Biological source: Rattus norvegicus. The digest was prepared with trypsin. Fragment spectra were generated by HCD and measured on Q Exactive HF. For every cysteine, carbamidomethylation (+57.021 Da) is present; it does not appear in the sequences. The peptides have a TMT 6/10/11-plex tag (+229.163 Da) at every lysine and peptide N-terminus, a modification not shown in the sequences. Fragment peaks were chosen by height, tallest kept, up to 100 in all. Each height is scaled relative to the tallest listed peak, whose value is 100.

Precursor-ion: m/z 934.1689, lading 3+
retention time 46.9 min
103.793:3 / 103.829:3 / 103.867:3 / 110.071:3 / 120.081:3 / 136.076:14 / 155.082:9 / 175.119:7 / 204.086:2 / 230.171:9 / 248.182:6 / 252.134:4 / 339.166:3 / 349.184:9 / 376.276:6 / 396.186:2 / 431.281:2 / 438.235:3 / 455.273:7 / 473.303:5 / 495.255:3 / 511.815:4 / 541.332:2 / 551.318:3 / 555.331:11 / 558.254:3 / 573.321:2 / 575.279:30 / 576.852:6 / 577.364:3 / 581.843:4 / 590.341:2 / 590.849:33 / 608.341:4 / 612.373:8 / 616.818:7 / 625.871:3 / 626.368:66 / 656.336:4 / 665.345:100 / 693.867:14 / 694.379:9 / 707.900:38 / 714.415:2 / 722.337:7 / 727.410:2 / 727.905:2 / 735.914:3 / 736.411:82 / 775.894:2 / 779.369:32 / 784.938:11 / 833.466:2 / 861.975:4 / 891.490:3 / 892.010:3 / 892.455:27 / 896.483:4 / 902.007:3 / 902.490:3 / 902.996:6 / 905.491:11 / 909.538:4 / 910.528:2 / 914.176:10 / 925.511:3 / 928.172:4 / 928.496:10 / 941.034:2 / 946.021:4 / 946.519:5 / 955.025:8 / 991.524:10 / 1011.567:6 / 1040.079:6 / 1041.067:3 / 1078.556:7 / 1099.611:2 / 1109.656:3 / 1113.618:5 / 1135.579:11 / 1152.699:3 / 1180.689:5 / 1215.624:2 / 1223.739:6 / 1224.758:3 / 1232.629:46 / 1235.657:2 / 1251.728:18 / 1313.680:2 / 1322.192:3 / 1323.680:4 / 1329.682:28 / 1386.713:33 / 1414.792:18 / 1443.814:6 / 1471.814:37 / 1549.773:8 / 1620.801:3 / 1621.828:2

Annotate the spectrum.
- 175.12: y1
- 349.18: y3
- 575.28: y5
- 779.37: y7
- 892.46: y8
- 991.52: y9
- 1078.56: y10
- 1135.58: y11
- 1232.63: y12
- 616.82: y12 2+
- 1329.68: y13
- 665.35: y13 2+
- 1386.71: y14
- 1549.77: y15
- 1620.80: y16
- 473.30: b2
- 909.54: b6
- 455.27: b6 2+
- 511.82: b7 2+
- 1109.66: b8
- 555.33: b8 2+
- 1180.69: b9
- 590.85: b9 2+
- 1251.73: b10
- 626.37: b10 2+
- 1414.79: b11
- 707.90: b11 2+
- 1471.81: b12
- 736.41: b12 2+
- 784.94: b13 2+
- 833.47: b14 2+
- 861.98: b15 2+
- 905.49: b16 2+
- 955.03: b17 2+
- 1011.57: b18 2+
- 1040.08: b19 2+
- 1113.62: b20 2+
- 558.25: y5-NH3
- 656.34: y13-H2O 2+
- 581.84: b9-H2O 2+
- 727.41: b12-H2O 2+
- 896.48: b16-H2O 2+
- 946.02: b17-H2O 2+
- 946.52: b17-NH3 2+
- 1152.70: a9
- 1223.74: a10
- 1443.81: a12
- 928.17: p-H2O 3+
- 928.50: p-NH3 3+
- 155.08: GP internal
- 252.13: GPP internal
- 339.17: PPGS internal
- 438.24: PPGSV internal
- 551.32: PPGSVL internal
- 120.08: imm(F)
- 136.08: imm(Y)
- 230.17: whole tag
- 727.91: b12-H2O 2+ isotope

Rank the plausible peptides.
SRPPLELSAAYGPPGSVLGFPESSR (0.99)

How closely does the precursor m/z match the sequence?
The theoretical value, m/z 934.1659, yields a relative error of +3.2 ppm.

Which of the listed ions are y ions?
y1, y3, y5, y7, y8, y9, y10, y11, y12, y13, y14, y15 and y16.